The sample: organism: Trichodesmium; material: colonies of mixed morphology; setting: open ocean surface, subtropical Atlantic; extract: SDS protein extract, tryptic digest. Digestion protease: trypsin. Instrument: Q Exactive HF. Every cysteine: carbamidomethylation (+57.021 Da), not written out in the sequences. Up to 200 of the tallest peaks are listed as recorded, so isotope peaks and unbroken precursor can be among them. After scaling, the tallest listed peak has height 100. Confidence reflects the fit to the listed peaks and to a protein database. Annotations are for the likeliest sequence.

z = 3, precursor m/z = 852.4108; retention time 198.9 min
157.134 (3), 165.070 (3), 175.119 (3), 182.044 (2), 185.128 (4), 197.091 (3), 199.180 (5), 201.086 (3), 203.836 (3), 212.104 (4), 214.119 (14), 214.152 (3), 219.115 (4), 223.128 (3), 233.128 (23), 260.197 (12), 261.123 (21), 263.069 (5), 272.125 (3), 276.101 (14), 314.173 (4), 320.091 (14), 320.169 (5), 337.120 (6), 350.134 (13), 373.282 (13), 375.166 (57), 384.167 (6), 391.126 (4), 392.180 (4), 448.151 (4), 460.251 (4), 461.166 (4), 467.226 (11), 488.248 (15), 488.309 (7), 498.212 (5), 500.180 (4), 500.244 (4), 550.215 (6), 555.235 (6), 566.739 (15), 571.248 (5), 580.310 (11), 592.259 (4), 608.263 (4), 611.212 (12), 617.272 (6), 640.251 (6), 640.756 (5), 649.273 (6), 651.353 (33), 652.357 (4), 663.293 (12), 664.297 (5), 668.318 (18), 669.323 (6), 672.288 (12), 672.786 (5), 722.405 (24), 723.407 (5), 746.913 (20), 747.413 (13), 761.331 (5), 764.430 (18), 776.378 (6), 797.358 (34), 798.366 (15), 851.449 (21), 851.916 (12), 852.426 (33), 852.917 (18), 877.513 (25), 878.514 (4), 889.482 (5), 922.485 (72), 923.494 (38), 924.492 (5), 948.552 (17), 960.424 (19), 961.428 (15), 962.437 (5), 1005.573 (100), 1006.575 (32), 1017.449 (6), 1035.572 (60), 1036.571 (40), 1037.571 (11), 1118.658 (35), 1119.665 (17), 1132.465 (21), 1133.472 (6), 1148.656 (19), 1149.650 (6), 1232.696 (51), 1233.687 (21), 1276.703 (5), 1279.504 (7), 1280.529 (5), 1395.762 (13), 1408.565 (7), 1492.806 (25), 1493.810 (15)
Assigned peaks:
922.485,y8
1035.572,y9
1036.571,y9 M+1
923.494,y8 M+1
797.358,b7
722.405,y6
1132.465,b10
960.424,b8
1148.656,y10
668.318,b6
566.739,b10^2+
961.428,b8 M+1
798.366,b7 M+1
320.091,internal-GDM[+15.9949]
350.134,internal-EYG
373.282,y3
260.197,y2
1037.571,y9 M+2
1279.504,b11
488.309,y4
640.251,b11^2+
555.235,b5
669.323,b6 M+1
1017.449,b9
384.167,b3
1149.650,y10 M+1
1133.472,b10 M+1
1276.703,y11
723.407,y6 M+1
498.212,b4
962.437,b8 M+2
640.756,b11^2+ M+1
924.492,y8 M+2
320.169,b3-CH4SO
448.151,internal-GDM[+15.9949]Q
219.115,a2
391.126,internal-DM[+15.9949]Q
314.173,internal-IAE
392.180,internal-YDL
272.125,internal-AEA
Possible sequences:
1. M[+15.9949]VHNGIEYGDM[+15.9949]QLIAEAYDLLK	probable, 95%
2. M[+15.9949]VHNGIEYGDM[+15.9949]QLIAEAYDILK	outside chance, 5%
Leucine and isoleucine cannot be told apart here.
Elemental formula: C112H175N27O37S2; Monoisotopic mass: 2554.2084 Da; Error: +0.9 ppm; Intensity explained: 40%; Residues whose order the peaks leave open: M1-H3, A15-E16, A17-Y18, L21-K22